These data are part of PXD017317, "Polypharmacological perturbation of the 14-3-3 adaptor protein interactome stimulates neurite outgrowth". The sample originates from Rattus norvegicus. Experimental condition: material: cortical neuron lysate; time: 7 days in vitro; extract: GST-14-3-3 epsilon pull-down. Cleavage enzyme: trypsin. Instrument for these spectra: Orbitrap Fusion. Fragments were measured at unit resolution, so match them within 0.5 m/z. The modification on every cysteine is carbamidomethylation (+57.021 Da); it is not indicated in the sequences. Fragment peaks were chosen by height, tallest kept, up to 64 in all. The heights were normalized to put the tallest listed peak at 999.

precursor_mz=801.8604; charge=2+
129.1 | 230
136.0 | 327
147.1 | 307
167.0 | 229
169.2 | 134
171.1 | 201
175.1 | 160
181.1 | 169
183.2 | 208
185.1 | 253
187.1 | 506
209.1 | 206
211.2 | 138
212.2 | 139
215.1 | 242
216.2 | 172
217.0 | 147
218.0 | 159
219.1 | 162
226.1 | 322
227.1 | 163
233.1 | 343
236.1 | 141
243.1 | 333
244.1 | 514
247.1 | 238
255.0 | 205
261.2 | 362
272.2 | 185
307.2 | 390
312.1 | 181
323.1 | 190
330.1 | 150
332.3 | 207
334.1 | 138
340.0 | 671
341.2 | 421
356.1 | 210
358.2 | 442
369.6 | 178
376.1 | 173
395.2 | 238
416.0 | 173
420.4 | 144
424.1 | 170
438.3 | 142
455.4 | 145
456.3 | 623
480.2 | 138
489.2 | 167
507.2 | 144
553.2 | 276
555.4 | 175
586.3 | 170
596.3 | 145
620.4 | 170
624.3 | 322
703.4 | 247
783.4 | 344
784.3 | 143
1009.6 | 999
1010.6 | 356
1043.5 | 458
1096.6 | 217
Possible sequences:
1. EMDMSPEEVVPSPR: confident, 99%
Modifications: none
Error: -0.2 ppm
Cleavages seen: 9 of 13
Source protein: E3 ubiquitin-protein ligase TRIM32 (Trim32, Q66H79)
Precursor neutral mass: 1601.706 Da
Residues the ladder does not order: E1-M2, P6-E7, E8-V9, P11-S12
Ion assignments:
129.1 | 230 none
136.0 | 327 none
147.1 | 307 none
167.0 | 229 none
169.2 | 134 none
171.1 | 201 none
175.1 | 160 y1
181.1 | 169 none
183.2 | 208 none
185.1 | 253 none
187.1 | 506 none
209.1 | 206 none
211.2 | 138 none
212.2 | 139 none
215.1 | 242 none
216.2 | 172 none
217.0 | 147 none
218.0 | 159 none
219.1 | 162 none
226.1 | 322 none
227.1 | 163 none
233.1 | 343 a2
236.1 | 141 none
243.1 | 333 b2-H2O
244.1 | 514 none
247.1 | 238 none
255.0 | 205 none
261.2 | 362 b2
272.2 | 185 y2
307.2 | 390 none
312.1 | 181 none
323.1 | 190 none
330.1 | 150 none
332.3 | 207 none
334.1 | 138 none
340.0 | 671 none
341.2 | 421 none
356.1 | 210 none
358.2 | 442 b3-H2O
369.6 | 178 none
376.1 | 173 b3
395.2 | 238 none
416.0 | 173 none
420.4 | 144 none
424.1 | 170 none
438.3 | 142 y4-H2O
455.4 | 145 none
456.3 | 623 y4
480.2 | 138 none
489.2 | 167 b4-H2O
507.2 | 144 b4
553.2 | 276 none
555.4 | 175 y5
586.3 | 170 none
596.3 | 145 none
620.4 | 170 none
624.3 | 322 none
703.4 | 247 none
783.4 | 344 y7
784.3 | 143 y7 isotope
1009.6 | 999 y9
1010.6 | 356 y9 isotope
1043.5 | 458 none
1096.6 | 217 y10